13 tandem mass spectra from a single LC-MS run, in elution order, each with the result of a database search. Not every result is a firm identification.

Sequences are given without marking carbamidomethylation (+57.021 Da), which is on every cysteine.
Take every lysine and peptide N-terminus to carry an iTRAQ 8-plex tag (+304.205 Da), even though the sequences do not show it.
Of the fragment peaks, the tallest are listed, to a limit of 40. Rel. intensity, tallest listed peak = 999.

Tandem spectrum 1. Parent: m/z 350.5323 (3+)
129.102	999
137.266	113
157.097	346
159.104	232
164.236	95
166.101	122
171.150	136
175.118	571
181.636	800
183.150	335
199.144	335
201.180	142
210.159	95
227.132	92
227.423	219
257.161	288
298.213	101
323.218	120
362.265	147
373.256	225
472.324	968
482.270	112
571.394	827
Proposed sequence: no reliable match

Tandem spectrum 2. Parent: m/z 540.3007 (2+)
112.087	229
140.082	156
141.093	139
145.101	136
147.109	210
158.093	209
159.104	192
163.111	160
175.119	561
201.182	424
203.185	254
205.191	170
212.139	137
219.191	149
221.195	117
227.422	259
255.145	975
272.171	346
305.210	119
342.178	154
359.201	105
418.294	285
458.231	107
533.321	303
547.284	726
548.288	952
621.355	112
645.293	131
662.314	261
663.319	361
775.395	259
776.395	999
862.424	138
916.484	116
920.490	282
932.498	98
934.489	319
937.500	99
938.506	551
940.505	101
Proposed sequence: LDSTSPR
How sure: leaning, 75%
Ions assigned:
112.087	229	R-NH3 immonium
140.082	156	?
141.093	139	?
145.101	136	?
147.109	210	?
158.093	209	y1-NH3
159.104	192	?
163.111	160	?
175.119	561	y1
201.182	424	?
203.185	254	?
205.191	170	?
212.139	137	?
219.191	149	?
221.195	117	?
227.422	259	?
255.145	975	y2-NH3
272.171	346	y2
305.210	119	tag ion
342.178	154	y3-NH3
359.201	105	y3
418.294	285	b1
458.231	107	?
533.321	303	b2
547.284	726	y5
548.288	952	?
621.355	112	?
645.293	131	y6-NH3
662.314	261	y6
663.319	361	?
775.395	259	?
776.395	999	?
862.424	138	?
916.484	116	?
920.490	282	?
932.498	98	?
934.489	319	?
937.500	99	?
938.506	551	?
940.505	101	?

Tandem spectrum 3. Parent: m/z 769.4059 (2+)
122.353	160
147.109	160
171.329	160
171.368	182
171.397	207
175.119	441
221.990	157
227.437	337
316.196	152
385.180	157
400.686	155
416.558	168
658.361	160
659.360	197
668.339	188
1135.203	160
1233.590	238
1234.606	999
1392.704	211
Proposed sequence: none found

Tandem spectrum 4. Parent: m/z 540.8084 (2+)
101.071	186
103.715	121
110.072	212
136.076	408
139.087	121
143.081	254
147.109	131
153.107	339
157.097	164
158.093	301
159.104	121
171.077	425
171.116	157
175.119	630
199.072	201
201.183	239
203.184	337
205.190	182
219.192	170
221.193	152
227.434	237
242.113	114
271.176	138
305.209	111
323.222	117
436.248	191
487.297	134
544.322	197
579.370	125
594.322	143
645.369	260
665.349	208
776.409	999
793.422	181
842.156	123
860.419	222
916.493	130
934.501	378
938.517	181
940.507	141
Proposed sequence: MTGAQLR
How sure: fairly confident, 90%
Ions assigned:
101.071	186	Q immonium
103.715	121	?
110.072	212	?
136.076	408	?
139.087	121	?
143.081	254	?
147.109	131	?
153.107	339	?
157.097	164	?
158.093	301	y1-NH3
159.104	121	?
171.077	425	?
171.116	157	?
175.119	630	y1
199.072	201	?
201.183	239	?
203.184	337	?
205.190	182	?
219.192	170	?
221.193	152	?
227.434	237	?
242.113	114	?
271.176	138	y2-NH3
305.209	111	?
323.222	117	?
436.248	191	b1
487.297	134	y4
544.322	197	y5
579.370	125	?
594.322	143	b3
645.369	260	y6
665.349	208	b4
776.409	999	?
793.422	181	b5
842.156	123	?
860.419	222	?
916.493	130	?
934.501	378	?
938.517	181	?
940.507	141	?

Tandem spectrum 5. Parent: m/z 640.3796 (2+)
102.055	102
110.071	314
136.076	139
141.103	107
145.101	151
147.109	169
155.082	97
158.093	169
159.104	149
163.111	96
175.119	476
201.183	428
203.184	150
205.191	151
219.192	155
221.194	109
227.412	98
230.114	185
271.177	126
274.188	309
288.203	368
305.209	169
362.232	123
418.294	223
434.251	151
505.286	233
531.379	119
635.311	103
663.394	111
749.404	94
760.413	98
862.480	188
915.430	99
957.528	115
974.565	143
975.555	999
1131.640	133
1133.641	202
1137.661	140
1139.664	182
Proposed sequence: GSITLSEIR
How sure: leaning, 75%
Ions assigned:
102.055	102	E immonium
110.071	314	?
136.076	139	?
141.103	107	?
145.101	151	?
147.109	169	?
155.082	97	?
158.093	169	y1-NH3
159.104	149	?
163.111	96	?
175.119	476	y1
201.183	428	?
203.184	150	?
205.191	151	?
219.192	155	?
221.194	109	?
227.412	98	?
230.114	185	?
271.177	126	y2-NH3
274.188	309	?
288.203	368	y2
305.209	169	?
362.232	123	b1
418.294	223	?
434.251	151	?
505.286	233	?
531.379	119	?
635.311	103	?
663.394	111	b4
749.404	94	?
760.413	98	?
862.480	188	?
915.430	99	?
957.528	115	?
974.565	143	b7-H2O
975.555	999	?
1131.640	133	?
1133.641	202	?
1137.661	140	?
1139.664	182	?

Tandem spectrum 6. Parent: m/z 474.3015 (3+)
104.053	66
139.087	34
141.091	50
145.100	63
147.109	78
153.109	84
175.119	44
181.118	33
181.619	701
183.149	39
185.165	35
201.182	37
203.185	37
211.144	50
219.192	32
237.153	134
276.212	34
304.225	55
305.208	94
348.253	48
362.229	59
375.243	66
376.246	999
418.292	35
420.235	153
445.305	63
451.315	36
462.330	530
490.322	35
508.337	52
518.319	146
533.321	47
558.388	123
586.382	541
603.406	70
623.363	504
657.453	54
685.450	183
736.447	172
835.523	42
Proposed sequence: unknown

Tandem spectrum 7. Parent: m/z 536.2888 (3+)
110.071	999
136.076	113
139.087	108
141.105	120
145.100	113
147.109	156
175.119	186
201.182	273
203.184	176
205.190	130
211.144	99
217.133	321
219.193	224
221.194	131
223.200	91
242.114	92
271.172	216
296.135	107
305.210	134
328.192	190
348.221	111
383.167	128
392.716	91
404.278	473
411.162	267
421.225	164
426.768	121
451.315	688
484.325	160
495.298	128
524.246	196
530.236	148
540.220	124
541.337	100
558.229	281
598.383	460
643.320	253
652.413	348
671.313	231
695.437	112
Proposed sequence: VHGADGGEEK
How sure: tentative, 50%
Ions assigned:
110.071	999	H immonium
136.076	113	?
139.087	108	?
141.105	120	?
145.100	113	?
147.109	156	?
175.119	186	?
201.182	273	?
203.184	176	?
205.190	130	?
211.144	99	?
217.133	321	?
219.193	224	?
221.194	131	?
223.200	91	?
242.114	92	?
271.172	216	b2++
296.135	107	?
305.210	134	tag ion
328.192	190	?
348.221	111	?
383.167	128	?
392.716	91	b5++
404.278	473	b1
411.162	267	?
421.225	164	b6++
426.768	121	?
451.315	688	y1
484.325	160	?
495.298	128	?
524.246	196	?
530.236	148	?
540.220	124	?
541.337	100	b2
558.229	281	?
598.383	460	?
643.320	253	?
652.413	348	?
671.313	231	?
695.437	112	?

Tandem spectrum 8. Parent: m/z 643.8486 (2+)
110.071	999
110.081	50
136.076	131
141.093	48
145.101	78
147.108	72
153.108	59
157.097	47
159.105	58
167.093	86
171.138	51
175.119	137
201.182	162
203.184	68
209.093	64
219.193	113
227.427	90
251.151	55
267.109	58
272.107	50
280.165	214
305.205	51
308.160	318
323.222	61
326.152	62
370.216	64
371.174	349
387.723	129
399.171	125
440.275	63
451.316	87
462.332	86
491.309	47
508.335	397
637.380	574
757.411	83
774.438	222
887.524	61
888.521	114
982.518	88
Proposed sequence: not identified

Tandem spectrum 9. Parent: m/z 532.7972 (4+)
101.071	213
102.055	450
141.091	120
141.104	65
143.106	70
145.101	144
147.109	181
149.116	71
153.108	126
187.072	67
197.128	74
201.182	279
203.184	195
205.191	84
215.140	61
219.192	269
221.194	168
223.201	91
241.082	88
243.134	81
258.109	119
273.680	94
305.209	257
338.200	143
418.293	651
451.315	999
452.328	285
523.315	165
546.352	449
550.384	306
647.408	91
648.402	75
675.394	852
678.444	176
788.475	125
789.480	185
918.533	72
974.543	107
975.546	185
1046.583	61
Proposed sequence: AVAEIEEMCNILK
How sure: leaning, 75%
Ions assigned:
101.071	213	?
102.055	450	E immonium
141.091	120	?
141.104	65	?
143.106	70	?
145.101	144	?
147.109	181	?
149.116	71	?
153.108	126	?
187.072	67	?
197.128	74	?
201.182	279	?
203.184	195	?
205.191	84	?
215.140	61	?
219.192	269	?
221.194	168	?
223.201	91	?
241.082	88	?
243.134	81	?
258.109	119	?
273.680	94	?
305.209	257	tag ion
338.200	143	?
418.293	651	?
451.315	999	y1
452.328	285	?
523.315	165	?
546.352	449	b3
550.384	306	?
647.408	91	?
648.402	75	?
675.394	852	b4
678.444	176	?
788.475	125	b5
789.480	185	?
918.533	72	?
974.543	107	?
975.546	185	?
1046.583	61	?

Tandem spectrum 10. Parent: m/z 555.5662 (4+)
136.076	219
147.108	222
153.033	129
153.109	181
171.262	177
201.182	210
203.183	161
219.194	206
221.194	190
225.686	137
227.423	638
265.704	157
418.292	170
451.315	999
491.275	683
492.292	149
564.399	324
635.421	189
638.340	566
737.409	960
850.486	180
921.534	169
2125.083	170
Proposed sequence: ADFVLAANSYDLAIK
How sure: fairly confident, 95%
Ions assigned:
136.076	219	Y immonium
147.108	222	?
153.033	129	?
153.109	181	?
171.262	177	?
201.182	210	?
203.183	161	?
219.194	206	?
221.194	190	?
225.686	137	?
227.423	638	?
265.704	157	?
418.292	170	?
451.315	999	y1
491.275	683	b2
492.292	149	?
564.399	324	y2
635.421	189	?
638.340	566	b3
737.409	960	b4
850.486	180	b5
921.534	169	b6
2125.083	170	?

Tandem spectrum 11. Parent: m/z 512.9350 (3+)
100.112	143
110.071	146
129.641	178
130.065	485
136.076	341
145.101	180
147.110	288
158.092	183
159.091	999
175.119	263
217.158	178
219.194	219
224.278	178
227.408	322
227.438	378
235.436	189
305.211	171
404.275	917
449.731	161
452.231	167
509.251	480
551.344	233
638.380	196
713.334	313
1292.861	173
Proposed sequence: VFSWGFGGYGR
How sure: fairly confident, 95%
Ions assigned:
100.112	143	?
110.071	146	?
129.641	178	?
130.065	485	?
136.076	341	Y immonium
145.101	180	?
147.110	288	?
158.092	183	y1-NH3
159.091	999	W immonium
175.119	263	y1
217.158	178	?
219.194	219	?
224.278	178	?
227.408	322	?
227.438	378	?
235.436	189	?
305.211	171	tag ion
404.275	917	b1
449.731	161	?
452.231	167	y4
509.251	480	y5
551.344	233	b2
638.380	196	b3
713.334	313	y7
1292.861	173	?

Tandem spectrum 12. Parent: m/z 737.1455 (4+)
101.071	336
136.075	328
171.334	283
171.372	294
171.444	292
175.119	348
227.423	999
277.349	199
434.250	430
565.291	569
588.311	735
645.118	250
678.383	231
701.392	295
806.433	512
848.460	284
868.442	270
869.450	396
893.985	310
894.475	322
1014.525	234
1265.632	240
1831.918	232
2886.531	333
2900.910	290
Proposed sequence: EMIQLPGTRPMLDPVDFLGLQDR
How sure: fairly confident, 90%
Ions assigned:
101.071	336	Q immonium
136.075	328	?
171.334	283	?
171.372	294	?
171.444	292	?
175.119	348	y1
227.423	999	?
277.349	199	?
434.250	430	b1
565.291	569	b2
588.311	735	y5
645.118	250	?
678.383	231	b3
701.392	295	y6
806.433	512	b4
848.460	284	y7
868.442	270	?
869.450	396	?
893.985	310	b13++
894.475	322	?
1014.525	234	?
1265.632	240	?
1831.918	232	?
2886.531	333	?
2900.910	290	?

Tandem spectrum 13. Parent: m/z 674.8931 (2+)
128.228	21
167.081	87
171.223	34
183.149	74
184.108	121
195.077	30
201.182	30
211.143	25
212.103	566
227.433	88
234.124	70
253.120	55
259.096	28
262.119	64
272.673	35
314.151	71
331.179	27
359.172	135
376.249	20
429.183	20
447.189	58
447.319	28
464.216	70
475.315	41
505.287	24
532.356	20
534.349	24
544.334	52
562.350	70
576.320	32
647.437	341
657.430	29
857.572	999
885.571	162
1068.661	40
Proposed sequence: unassigned

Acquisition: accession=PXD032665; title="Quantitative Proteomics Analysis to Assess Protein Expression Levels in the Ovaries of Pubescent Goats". Organism: Capra hircus. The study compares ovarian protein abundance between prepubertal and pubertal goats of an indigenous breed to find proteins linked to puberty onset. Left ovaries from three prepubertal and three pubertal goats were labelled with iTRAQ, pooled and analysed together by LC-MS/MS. Sample details: strain: Anhui white goat; material: ovary; itraq mix: prepubertal and pubertal ovaries. For digestion, trypsin was used. Note that the instrument was Q Exactive HF.